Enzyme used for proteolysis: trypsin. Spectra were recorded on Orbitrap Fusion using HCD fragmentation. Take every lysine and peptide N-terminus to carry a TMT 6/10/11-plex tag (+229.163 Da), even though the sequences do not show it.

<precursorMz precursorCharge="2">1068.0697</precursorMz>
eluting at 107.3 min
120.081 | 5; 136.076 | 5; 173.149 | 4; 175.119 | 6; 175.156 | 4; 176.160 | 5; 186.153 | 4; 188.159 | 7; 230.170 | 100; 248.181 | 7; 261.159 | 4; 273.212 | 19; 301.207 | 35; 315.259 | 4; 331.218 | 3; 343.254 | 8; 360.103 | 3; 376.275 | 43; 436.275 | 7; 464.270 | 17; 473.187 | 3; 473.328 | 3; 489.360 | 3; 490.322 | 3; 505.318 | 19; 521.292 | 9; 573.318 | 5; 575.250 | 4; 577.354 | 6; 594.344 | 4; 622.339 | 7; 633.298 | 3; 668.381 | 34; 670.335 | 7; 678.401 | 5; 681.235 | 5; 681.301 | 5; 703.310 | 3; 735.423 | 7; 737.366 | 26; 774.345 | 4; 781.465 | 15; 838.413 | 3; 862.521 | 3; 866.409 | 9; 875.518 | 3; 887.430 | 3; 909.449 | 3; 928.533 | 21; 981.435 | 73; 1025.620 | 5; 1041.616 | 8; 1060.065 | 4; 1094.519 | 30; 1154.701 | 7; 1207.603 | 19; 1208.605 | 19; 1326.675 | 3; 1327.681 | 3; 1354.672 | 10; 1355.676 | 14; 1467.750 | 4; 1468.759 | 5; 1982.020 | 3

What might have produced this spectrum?
AYGTDEDIIFIYEK (99%)

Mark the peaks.
376.28 → y1
505.32 → y2
668.38 → y3
781.47 → y4
928.53 → y5
1041.62 → y6
1154.70 → y7
301.21 → b1
464.27 → b2
521.29 → b3
622.34 → b4
737.37 → b5
866.41 → b6
981.44 → b7
1094.52 → b8
1207.60 → b9
1354.67 → b10
1467.75 → b11
909.45 → y13-NH3²⁺
273.21 → a1
436.28 → a2
594.34 → a4
838.41 → a6
1326.68 → a10
261.16 → int IF
360.10 → int DED
473.19 → int DEDI
120.08 → immonium F
136.08 → immonium Y
230.17 → cleaved tag
1208.61 → b9+i
1327.68 → a10+i
1355.68 → b10+i
1468.76 → b11+i

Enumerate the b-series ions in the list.
b1, b2, b3, b4, b5, b6, b7, b8, b9, b10 and b11.

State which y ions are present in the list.
y1, y2, y3, y4, y5, y6 and y7.

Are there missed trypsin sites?
It has none.